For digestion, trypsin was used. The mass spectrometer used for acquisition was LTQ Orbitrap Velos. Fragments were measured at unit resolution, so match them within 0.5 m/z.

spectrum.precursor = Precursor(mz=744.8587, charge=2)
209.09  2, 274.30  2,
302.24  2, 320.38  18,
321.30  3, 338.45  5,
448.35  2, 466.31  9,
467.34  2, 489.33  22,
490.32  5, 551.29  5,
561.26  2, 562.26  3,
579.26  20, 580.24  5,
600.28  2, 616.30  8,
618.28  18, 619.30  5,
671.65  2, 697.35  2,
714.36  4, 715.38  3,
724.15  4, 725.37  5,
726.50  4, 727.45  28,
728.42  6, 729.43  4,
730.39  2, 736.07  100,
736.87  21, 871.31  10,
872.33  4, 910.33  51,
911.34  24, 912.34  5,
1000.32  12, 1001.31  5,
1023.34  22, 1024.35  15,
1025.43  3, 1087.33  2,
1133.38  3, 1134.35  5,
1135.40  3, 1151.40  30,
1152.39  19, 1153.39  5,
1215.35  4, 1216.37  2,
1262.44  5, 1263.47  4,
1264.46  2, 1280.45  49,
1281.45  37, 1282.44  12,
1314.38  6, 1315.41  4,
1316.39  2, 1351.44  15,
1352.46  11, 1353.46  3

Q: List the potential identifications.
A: HAEQLYEESQVR [near certain]

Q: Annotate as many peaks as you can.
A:
489.33 y4
618.28 y5
910.33 y7
1023.34 y8
1151.40 y9
1280.45 y10
1351.44 y11
209.09 b2
466.31 b4
579.26 b5
871.31 b7
1000.32 b8
1087.33 b9
1215.35 b10
1314.38 b11
600.28 y5-H2O
1133.38 y9-H2O
1134.35 y9-NH3
1262.44 y10-H2O
561.26 b5-H2O
562.26 b5-NH3
724.15 b6-H2O
725.37 b6-NH3
551.29 a5
736.07 precursor-H2O²⁺
467.34 b4 isotope
490.32 y4 isotope
580.24 b5 isotope
619.30 y5 isotope
872.33 b7 isotope
911.34 y7 isotope
1001.31 b8 isotope
1024.35 y8 isotope
1135.40 y9-NH3 isotope
1152.39 y9 isotope
1216.37 b10 isotope
1281.45 y10 isotope
1315.41 b11 isotope
1352.46 y11 isotope

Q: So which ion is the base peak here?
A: m/z 736.07 represents precursor-H2O²⁺, namely the whole peptide after loss of water.

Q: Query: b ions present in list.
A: b2, b4, b5, b7, b8, b9, b10 and b11.